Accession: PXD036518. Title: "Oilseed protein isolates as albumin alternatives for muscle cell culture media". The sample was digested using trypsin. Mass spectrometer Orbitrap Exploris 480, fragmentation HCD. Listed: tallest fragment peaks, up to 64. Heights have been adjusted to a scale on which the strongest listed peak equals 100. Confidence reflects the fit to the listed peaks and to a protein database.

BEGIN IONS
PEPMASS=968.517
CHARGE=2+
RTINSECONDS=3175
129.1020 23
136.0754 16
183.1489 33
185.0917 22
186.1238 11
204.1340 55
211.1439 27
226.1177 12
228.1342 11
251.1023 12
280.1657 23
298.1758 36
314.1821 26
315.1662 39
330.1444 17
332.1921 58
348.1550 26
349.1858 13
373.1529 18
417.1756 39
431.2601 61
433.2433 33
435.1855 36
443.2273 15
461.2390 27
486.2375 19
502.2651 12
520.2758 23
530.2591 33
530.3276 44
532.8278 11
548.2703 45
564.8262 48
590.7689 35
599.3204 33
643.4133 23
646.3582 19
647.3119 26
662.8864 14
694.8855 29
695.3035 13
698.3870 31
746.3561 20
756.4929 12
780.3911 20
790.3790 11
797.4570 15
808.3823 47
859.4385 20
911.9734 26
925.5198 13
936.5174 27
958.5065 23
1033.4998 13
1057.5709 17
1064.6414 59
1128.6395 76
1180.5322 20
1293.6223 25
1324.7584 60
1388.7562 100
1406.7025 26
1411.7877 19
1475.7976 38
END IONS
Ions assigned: 204.1340 = y2, 332.1921 = y3, 431.2601 = y4, 530.3276 = y5, 643.4133 = y6, 756.4929 = y7, 1128.6395 = y10, 564.8262 = y10^2+, 646.3582 = y11^2+, 1388.7562 = y12, 694.8855 = y12^2+, 1475.7976 = y13, 911.9734 = y16^2+, 211.1439 = b2, 298.1758 = b3, 461.2390 = b4, 548.2703 = b5, 808.3823 = b7, 1033.4998 = b9, 1180.5322 = b10, 1293.6223 = b11, 1406.7025 = b12, 129.1020 = y1-H2O, 186.1238 = y2-H2O, 314.1821 = y3-H2O, 315.1662 = y3-NH3, 1064.6414 = y10-CH4SO, 532.8278 = y10-CH4SO^2+, 1324.7584 = y12-CH4SO, 662.8864 = y12-CH4SO^2+, 1411.7877 = y13-CH4SO, 280.1657 = b3-H2O, 443.2273 = b4-H2O, 530.2591 = b5-H2O, 790.3790 = b7-H2O, 183.1489 = a2, 433.2433 = a4, 520.2758 = a5, 780.3911 = a7, 936.5174 = precursor-CH4SO^2+, 185.0917 = int. PS, 226.1177 = int. PQ, 228.1342 = int. VQ, 251.1023 = int. SY, 330.1444 = int. PSY-H2O, 348.1550 = int. PSY, 373.1529 = int. PQM[Oxidation], 435.1855 = int. PSYS, 486.2375 = int. PYPQ, 502.2651 = int. QM[Oxidation]II, 599.3204 = int. PQM[Oxidation]II, 695.3035 = int. PSYSPY, 698.3870 = int. PQM[Oxidation]IIV, 746.3561 = int. PYPQM[Oxidation]I, 136.0754 = imm. Y
Sequence: LPSYSPYPQM[Oxidation]IIVVQGK
Confidence: 0.95
Elemental formula: C90H142N20O25S
Explained intensity: 89%
Backbone bonds with an ion: 14 of 16
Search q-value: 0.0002
Source protein: Cupin type-1 domain-containing protein (GLYMA_13G123500, A0A0R0GMV1)
Species: Glycine max
Order not fixed by the main ion series: P8-Q9, G16-K17